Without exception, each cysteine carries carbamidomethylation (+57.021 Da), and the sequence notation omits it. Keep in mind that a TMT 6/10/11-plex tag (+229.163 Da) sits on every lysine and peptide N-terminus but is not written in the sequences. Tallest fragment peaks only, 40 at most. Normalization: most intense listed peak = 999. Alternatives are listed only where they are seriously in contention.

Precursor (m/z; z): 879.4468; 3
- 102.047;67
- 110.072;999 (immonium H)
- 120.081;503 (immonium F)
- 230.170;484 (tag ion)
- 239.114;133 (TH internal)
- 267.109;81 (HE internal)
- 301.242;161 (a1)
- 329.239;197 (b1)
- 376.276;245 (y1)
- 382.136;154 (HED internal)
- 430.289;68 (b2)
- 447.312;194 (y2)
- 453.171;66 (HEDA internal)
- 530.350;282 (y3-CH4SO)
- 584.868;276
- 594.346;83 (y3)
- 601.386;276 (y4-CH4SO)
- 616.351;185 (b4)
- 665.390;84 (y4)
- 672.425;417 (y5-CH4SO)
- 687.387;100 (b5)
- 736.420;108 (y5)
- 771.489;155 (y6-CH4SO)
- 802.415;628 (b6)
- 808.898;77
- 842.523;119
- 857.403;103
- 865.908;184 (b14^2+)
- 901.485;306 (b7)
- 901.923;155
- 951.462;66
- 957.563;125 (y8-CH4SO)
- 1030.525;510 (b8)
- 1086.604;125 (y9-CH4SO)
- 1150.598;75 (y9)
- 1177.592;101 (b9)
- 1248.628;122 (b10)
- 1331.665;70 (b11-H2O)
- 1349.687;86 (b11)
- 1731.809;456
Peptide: VTGEADVEFATHEDAVAAM(ox)AK
Confidence: 0.65
Close rivals: VTGEADVEFATHEDAVAAMSK (confidence 0.30)
The fragments do not clearly separate these candidates.
Neutral mass: 2635.319 Da

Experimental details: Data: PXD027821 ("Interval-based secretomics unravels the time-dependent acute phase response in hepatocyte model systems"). Sample species: Homo sapiens. Experimental condition: material: secretome (cell culture supernatant). Cleaved with trypsin. The mass spectrometer was Q Exactive.